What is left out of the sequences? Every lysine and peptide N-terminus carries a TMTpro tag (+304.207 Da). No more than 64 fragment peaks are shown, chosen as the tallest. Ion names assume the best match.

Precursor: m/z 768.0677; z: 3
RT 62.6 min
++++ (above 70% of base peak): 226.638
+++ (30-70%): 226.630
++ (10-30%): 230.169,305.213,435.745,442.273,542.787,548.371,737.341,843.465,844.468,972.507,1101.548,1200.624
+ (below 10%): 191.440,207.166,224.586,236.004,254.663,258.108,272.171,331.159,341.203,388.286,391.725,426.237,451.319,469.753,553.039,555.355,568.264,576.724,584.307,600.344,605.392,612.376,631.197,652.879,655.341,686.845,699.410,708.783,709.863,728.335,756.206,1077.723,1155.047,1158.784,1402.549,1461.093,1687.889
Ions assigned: 272.171 y2, 600.344 y6, 843.465 y9, 972.507 y10, 1101.548 y11, 1200.624 y12, 442.273 b1, 555.355 b2, 612.376 b3, 699.410 b4, 341.203 b4-H2O 2+, 391.725 b5-H2O 2+, 542.787 b8-H2O 2+, 331.159 internal-GSVS, 305.213 cleaved tag, 844.468 y9 13C
Best match: HLGSTSSQVEEGSVSAGLPR (prob. 99%)
Molecular formula: C90[13C]7H161N27[15N]2O35; Error: -3.2 ppm; Cleavages seen: 10 of 19; Measured neutral mass: 2301.181 Da

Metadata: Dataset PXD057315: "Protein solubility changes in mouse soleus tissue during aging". The biological source of the sample is Mus musculus. Sample details: run type: fraction series; material: soleus muscle; fraction: 54. Cleaved with trypsin. Measured on Orbitrap Exploris 480 (HCD).